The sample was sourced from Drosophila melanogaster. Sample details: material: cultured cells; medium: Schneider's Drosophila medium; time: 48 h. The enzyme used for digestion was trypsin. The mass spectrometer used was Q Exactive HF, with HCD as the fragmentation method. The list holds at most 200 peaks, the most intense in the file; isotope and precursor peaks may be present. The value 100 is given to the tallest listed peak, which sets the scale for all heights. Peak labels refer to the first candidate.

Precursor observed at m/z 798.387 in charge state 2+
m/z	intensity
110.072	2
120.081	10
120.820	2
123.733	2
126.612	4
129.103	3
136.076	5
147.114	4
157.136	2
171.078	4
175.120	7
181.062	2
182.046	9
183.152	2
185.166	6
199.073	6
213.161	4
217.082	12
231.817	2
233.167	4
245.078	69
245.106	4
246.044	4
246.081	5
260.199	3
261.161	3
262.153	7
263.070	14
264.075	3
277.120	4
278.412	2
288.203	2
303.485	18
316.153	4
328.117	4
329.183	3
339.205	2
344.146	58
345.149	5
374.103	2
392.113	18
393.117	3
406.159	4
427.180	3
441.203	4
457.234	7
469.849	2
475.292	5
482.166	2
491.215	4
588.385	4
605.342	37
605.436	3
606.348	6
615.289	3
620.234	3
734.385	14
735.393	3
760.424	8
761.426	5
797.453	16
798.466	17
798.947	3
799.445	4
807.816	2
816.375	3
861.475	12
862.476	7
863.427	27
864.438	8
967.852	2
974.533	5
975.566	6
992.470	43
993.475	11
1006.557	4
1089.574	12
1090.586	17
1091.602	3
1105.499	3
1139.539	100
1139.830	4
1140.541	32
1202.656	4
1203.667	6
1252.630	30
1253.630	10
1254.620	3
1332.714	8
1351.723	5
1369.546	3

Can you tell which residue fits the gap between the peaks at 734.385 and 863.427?
Gap 129.042: glutamate (E), residue mass 129.043.

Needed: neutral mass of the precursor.
The value is 1594.759 Da, the product of (m/z − 1.00728) and 2.

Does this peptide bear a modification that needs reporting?
No, none.

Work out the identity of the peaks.
- 120.081: imm F
- 175.120: y(1)
- 185.166: int. VI-CO
- 213.161: int. VI
- 217.082: a(2)
- 233.167: int. IF-CO
- 245.078: b(2)
- 246.081: b(2) M+1
- 261.161: int. IF
- 262.153: y(2)
- 277.120: int. FE
- 316.153: a(3)
- 344.146: b(3)
- 345.149: b(3) M+1
- 406.159: int. FEE
- 457.234: b(4)
- 605.342: y(5)
- 606.348: y(5) M+1
- 734.385: y(6)
- 735.393: y(6) M+1
- 863.427: y(7)
- 864.438: y(7) M+1
- 992.470: y(8)
- 993.475: y(8) M+1
- 1139.539: y(9)
- 1140.541: y(9) M+1
- 1252.630: y(10)
- 1253.630: y(10) M+1

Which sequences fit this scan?
DEVIFEEEPFVSR, probability 0.99